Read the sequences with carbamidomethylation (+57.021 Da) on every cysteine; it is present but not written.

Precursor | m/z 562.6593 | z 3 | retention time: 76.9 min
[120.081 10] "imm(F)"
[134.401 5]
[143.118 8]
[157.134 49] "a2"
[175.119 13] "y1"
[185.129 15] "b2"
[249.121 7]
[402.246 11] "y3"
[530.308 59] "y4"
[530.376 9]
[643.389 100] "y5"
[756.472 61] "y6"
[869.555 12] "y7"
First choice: ALEFLDQLLLQNIR [almost certain]
Calculated mass: 1684.9512 Da | Precursor mass error: +2.9 ppm | Intensity explained: 92% | Cleavages seen: 7 of 13 | From protein: Condensin-2 complex subunit D3 (NCAPD3, P42695) | Protein's organism: Homo sapiens | Measured neutral mass: 1684.956 Da

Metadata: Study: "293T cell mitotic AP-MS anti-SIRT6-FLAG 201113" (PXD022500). The sample derives from Homo sapiens. Recorded for this sample: strain: HEK293T; material: cells; treatment: paclitaxel (mitotic arrest); time: mitosis; medium: DMEM with 10% fetal bovine serum; extract: anti-FLAG immunoprecipitation, in-gel digest. Peptides were generated by digestion with trypsin. Acquisition: HCD on Q Exactive HF.